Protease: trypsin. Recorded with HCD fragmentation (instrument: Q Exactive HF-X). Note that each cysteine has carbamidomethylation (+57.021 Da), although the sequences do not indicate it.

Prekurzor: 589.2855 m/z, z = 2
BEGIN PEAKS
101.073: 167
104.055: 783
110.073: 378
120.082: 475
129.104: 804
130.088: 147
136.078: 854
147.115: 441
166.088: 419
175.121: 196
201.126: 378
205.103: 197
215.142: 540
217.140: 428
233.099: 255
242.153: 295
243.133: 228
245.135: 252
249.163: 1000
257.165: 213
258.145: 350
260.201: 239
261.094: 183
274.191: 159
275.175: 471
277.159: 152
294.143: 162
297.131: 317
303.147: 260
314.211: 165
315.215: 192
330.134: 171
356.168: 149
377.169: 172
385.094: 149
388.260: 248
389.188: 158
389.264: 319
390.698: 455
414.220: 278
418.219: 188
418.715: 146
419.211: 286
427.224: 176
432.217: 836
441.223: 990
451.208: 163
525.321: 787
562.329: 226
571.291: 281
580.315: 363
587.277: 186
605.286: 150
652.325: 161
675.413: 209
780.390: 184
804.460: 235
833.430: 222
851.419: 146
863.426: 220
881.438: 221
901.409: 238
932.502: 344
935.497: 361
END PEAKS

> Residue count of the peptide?
It contains 9 residues.

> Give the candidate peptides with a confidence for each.
YIHTHQTMF
Est. probability: 98%

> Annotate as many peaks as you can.
101.073 immonium Q, 104.055 immonium M, 110.073 immonium H, 120.082 immonium F, 136.078 immonium Y, 166.088 y1, 249.163 a2, 277.159 b2, 297.131 y2, 390.698 b6++, 414.220 b3, 432.217 b7-H2O++, 441.223 b7++, 451.208 y7++, 652.325 b5, 780.390 b6, 863.426 b7-H2O, 881.438 b7, 901.409 y7

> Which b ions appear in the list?
b2, b3, b5, b6 and b7.

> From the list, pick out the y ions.
y1, y2 and y7.